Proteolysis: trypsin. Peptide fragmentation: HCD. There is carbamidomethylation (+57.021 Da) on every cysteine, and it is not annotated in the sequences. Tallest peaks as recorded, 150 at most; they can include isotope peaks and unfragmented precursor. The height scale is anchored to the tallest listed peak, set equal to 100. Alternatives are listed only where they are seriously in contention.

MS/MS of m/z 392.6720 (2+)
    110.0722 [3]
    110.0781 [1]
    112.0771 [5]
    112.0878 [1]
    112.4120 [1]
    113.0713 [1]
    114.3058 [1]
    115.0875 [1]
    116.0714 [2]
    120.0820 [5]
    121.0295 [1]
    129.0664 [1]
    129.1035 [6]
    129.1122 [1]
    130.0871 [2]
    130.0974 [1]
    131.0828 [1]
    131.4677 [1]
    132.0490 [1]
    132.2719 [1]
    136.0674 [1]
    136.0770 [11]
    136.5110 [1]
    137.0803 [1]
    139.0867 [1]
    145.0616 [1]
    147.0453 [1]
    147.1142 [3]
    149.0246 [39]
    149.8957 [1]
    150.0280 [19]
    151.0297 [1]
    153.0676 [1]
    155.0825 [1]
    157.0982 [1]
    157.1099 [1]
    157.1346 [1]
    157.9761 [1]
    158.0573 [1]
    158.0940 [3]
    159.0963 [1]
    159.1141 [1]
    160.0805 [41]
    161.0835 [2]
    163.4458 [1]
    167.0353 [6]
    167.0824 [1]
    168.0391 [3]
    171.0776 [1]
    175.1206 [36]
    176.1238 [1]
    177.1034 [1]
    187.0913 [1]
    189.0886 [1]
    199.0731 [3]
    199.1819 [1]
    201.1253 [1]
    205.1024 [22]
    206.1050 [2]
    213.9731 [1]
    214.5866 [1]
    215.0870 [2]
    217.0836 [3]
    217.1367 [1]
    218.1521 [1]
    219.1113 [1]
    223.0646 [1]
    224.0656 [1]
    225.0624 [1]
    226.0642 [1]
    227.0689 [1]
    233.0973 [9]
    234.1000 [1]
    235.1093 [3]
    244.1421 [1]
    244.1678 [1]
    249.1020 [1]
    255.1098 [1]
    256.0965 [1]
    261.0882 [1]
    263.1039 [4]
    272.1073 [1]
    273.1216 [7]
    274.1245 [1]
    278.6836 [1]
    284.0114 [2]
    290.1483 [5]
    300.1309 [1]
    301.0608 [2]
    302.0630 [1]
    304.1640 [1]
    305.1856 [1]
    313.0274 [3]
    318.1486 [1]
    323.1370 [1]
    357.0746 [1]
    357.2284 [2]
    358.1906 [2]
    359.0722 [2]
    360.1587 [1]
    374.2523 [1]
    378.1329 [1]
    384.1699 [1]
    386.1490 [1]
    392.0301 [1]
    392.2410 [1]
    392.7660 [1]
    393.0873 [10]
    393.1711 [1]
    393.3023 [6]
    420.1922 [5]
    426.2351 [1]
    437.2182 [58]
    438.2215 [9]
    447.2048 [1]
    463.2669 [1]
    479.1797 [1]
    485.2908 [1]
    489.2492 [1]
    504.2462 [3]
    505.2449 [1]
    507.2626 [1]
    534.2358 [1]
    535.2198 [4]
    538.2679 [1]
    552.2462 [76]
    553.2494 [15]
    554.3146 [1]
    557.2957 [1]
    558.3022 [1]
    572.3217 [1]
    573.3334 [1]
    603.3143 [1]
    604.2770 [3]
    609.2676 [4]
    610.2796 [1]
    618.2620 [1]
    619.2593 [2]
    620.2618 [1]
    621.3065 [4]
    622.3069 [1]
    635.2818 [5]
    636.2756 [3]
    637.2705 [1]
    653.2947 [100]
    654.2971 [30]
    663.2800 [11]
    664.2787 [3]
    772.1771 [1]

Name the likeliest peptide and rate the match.
MTDFDR (99%)

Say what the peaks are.
112.0878 [immonium R-NH3]; 120.0820 [immonium F]; 157.1099 [y1-H2O]; 158.0940 [y1-NH3]; 159.0963 [y1-NH3 M+1]; 175.1206 [y1]; 176.1238 [y1 M+1]; 189.0886 [internal-TD-CO]; 199.0731 [internal-TD-H2O]; 205.1024 [a2]; 206.1050 [a2 M+1]; 215.0870 [b2-H2O]; 217.0836 [internal-TD]; 233.0973 [b2]; 234.1000 [b2 M+1]; 235.1093 [internal-DF-CO]; 263.1039 [internal-DF]; 273.1216 [y2-NH3]; 274.1245 [y2-NH3 M+1]; 290.1483 [y2]; 318.1486 [y5-H2O++]; 378.1329 [internal-DFD]; 420.1922 [y3-NH3]; 437.2182 [y3]; 438.2215 [y3 M+1]; 479.1797 [internal-TDFD]; 534.2358 [y4-H2O]; 535.2198 [y4-NH3]; 552.2462 [y4]; 553.2494 [y4 M+1]; 635.2818 [y5-H2O]; 653.2947 [y5]; 654.2971 [y5 M+1]

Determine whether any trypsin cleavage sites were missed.
The peptide contains none.

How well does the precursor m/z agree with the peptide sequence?
The calculated m/z is 392.6683, so the error is +9.3 ppm.

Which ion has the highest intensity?
Ion: y5. m/z: 653.2947. Corresponds to the last 5 residues (TDFDR), charge 1+.

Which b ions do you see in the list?
b2.